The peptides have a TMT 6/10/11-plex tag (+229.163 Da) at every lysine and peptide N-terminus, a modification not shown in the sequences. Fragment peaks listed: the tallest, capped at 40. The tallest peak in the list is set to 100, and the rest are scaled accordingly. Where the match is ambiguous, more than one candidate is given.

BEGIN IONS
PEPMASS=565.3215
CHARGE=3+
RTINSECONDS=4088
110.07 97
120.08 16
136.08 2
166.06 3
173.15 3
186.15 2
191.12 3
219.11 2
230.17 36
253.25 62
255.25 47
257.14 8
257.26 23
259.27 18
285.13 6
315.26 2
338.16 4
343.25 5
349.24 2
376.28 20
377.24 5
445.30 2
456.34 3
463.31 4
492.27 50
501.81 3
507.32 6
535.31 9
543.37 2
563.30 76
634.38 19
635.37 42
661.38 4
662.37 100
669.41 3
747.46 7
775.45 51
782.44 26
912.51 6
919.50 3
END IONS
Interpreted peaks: 376.28 is y1 +K, 507.32 is y2 +M, 635.37 is y4 +AG, 782.44 is y5 +F, 919.50 is y6 +H, 377.24 is b1 +F, 492.27 is b2 +D, 563.30 is b3 +A, 662.37 is b4 +V, 775.45 is b5 +I, 912.51 is b6 +H, 349.24 is a1, 535.31 is a3, 634.38 is a4, 747.46 is a5, 191.12 is int. FA-CO, 219.11 is int. FA, 257.14 is int. HF-CO, 285.13 is int. HF, 110.07 is immonium H, 120.08 is immonium F, 230.17 is intact tag
Proposed peptide: FDAVIHFAGMK (confident)
Mods: only the fixed ones
Formula: C74[13C]8H126N16[15N]2O18S
Calculated monoisotopic mass: 1692.9427 Da
Error: -0.0 ppm
Cleavages seen: 9 of 10
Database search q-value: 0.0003
Protein's organism: Pisum sativum

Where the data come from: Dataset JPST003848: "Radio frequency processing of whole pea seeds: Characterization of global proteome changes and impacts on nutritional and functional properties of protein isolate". The sample under study is from Lathyrus oleraceus subsp. oleraceus. The proteins had been digested by trypsin. Analysis was carried out on Q Exactive.